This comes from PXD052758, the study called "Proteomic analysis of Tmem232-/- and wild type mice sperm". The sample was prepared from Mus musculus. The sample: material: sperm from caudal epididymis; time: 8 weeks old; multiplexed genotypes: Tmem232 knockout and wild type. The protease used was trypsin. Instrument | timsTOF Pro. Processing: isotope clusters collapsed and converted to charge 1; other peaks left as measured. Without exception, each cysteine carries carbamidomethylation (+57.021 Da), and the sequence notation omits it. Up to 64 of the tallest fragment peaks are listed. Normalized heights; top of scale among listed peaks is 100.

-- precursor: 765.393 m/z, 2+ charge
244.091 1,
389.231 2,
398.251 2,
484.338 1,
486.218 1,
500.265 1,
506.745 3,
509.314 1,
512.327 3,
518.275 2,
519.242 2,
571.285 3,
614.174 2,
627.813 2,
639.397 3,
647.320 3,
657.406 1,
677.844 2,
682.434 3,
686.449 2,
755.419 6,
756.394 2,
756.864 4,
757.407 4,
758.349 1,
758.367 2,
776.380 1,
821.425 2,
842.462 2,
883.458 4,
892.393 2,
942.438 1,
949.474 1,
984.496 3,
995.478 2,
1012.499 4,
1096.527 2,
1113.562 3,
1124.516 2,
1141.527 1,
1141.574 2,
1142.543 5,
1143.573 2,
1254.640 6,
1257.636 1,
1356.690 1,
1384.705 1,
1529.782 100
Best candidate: RIQLQDEEELEK
Match confidence: 0.99
Modified residues: none
Elemental formula: C64H108N18O25
Monoisotopic mass: 1528.7733 Da
Cleavages seen: 7 of 11
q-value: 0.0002
Source protein: Cytochrome P450 4A12A (Cyp4a12a, Q91WL5)
Residues: 269-280
Species: Mus musculus
Order taken from the database: R1-Q3, L4-Q5, E11-K12
Marked peaks: 389.231 y(3) | 518.275 y(4) | 647.320 y(5) | 776.380 y(6) | 398.251 b(3) | 639.397 b(5) | 883.458 b(7) | 1012.499 b(8) | 506.745 b(8)++ | 1141.527 b(9) | 571.285 b(9)++ | 1254.640 b(10) | 627.813 b(10)++ | 500.265 y(4)-H2O | 758.349 y(6)-H2O | 995.478 b(8)-NH3 | 1124.516 b(9)-NH3 | 756.394 prec-H2O++ | 756.864 prec-NH3++